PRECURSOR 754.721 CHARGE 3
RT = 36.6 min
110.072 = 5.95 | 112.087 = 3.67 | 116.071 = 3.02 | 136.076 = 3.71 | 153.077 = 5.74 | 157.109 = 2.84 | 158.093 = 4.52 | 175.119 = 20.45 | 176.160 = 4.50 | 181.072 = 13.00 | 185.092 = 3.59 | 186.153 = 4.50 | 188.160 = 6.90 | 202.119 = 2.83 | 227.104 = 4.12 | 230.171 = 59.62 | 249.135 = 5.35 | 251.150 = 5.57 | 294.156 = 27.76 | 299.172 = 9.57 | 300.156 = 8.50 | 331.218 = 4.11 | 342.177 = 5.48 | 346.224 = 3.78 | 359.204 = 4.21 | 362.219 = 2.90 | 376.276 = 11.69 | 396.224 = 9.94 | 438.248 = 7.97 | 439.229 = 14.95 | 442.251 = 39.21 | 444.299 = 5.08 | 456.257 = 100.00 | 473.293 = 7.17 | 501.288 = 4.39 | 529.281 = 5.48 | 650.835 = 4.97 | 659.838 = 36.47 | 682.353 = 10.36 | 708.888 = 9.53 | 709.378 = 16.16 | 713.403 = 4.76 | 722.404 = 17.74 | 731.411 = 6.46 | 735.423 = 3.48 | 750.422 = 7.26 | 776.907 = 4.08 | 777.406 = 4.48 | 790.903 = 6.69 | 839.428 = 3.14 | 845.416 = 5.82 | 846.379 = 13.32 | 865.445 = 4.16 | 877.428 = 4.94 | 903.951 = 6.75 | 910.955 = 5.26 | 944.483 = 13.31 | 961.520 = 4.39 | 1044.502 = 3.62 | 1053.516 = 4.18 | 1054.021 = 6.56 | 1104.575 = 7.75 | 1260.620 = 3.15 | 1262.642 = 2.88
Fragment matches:
ion	m/z
Imm-R-NH3	112.087
Imm-Y	136.076
y1-H2O+	157.109
y1-NH3+	158.093
y1+	175.119
internal PS	185.092
internal PE	227.104
tag ion	230.171
y3-NH3+	342.177
y3+	359.204
y4-H2O+	438.248
y4-NH3+	439.229
b2+	442.251
y4+	456.257
internal DK(tmt)	473.293
a3+	501.288
b3+	529.281
b7-H2O++	650.835
b7++	659.838
y6+	682.353
y10++	708.888
b8++	709.378
internal K(tmt)DVY	735.423
b9++	790.903
b10++	839.428
y7+	845.416
b5+	846.379
b11++	903.951
y13++	910.955
y8+	944.483
Proposed sequence: (tmt)-PDSW(ox)DK(tmt)DVYPEPPSR (75%)

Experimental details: The origin of the sample is Mus musculus. Sample details: strain: C57BL/6 background; material: tibialis anterior muscle; health: mixed: healthy and Duchenne muscular dystrophy models; multiplexed genotypes: wild type, mdx, mdx52 (3 mice each); fraction: IEF fraction 27. Cleaved with trypsin. Acquisition details: instrument Q Exactive, fragmentation HCD.